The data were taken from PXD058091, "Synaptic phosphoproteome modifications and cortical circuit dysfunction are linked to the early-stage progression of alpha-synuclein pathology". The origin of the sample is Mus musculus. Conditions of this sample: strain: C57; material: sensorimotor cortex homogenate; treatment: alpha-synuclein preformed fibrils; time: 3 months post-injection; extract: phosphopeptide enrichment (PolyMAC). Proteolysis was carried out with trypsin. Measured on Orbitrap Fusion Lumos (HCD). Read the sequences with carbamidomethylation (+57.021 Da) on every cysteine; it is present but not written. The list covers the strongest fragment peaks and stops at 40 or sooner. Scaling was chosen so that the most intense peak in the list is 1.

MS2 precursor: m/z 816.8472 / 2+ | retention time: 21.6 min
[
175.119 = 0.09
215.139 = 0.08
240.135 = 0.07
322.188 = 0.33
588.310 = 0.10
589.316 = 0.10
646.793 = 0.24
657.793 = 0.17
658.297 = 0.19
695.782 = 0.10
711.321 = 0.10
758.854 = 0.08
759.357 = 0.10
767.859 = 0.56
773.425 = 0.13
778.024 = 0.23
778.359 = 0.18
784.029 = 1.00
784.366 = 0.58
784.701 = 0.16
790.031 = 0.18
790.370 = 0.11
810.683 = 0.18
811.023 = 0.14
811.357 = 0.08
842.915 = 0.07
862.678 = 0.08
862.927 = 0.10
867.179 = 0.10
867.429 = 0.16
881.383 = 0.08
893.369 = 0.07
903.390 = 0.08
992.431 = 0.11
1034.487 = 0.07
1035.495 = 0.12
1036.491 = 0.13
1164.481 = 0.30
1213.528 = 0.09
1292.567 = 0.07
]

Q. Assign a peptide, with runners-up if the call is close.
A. IEKGDVS[Phospho]EEEDFR (confidence 0.99)

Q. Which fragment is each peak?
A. 175.119 -> y1, 322.188 -> y2, 695.782 -> y11++, 893.369 -> y7-H3PO4, 992.431 -> y8-H3PO4, 1164.481 -> y10-H3PO4, 1292.567 -> y11-H3PO4, 646.793 -> y11-H3PO4++, 711.321 -> y12-H3PO4++, 1213.528 -> b11-H3PO4, 215.139 -> a2, 767.859 -> precursor-H3PO4++

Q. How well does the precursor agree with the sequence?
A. The m/z calculates to 816.8431, so the error is +5.0 ppm.

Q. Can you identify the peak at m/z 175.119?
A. m/z 175.119, ion y1, the last residue (R), charge 1+.

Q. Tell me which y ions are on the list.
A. y1, y2 and y11.